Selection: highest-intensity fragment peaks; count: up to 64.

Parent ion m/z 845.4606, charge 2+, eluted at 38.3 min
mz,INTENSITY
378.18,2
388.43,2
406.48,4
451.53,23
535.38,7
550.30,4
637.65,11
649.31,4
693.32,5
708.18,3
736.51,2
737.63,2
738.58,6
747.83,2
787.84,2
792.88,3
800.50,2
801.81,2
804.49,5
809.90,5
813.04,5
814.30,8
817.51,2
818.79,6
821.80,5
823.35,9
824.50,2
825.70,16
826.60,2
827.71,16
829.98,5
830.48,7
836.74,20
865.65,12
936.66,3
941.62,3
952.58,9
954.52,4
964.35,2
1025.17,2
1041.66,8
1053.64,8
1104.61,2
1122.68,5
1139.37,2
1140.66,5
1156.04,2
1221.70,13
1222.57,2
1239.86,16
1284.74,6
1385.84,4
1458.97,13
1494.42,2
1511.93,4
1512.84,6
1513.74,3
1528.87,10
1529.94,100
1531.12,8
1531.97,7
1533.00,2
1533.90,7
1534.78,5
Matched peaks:
mz,ion
451.53,y1 +K[TMTpro]
637.65,y3 +SV
738.58,y4 +T
825.70,y5 +S
1041.66,y7 +SE
1284.74,y9 +EN
406.48,b1 +[TMTpro]-T
535.38,b2 +E
649.31,b3 +N
736.51,b4 +S
865.65,b5 +E
952.58,b6 +S
1053.64,b7 +T
1140.66,b8 +S
1239.86,b9 +V
936.66,y6-H2O
1122.68,b8-H2O
1221.70,b9-H2O
836.74,parent-H2O^2
826.60,y5 iso1
Candidate sequences: {"[TMTpro]-TENSESTSVK[TMTpro]": "99%"}
Monoisotopic mass: 1688.9078 Da; Explained intensity: 38%; Cleavages seen: 9 of 9; Species: Mus musculus; Precursor neutral mass: 1688.907 Da; Order not shown by the fragments: none

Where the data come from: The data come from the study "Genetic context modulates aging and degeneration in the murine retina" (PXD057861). Origin (species): Mus musculus. Proteins were cut into peptides with trypsin. The instrument in this experiment was Orbitrap Eclipse; ions were fragmented by CID. MS2 resolution: low (0.5 m/z tolerance).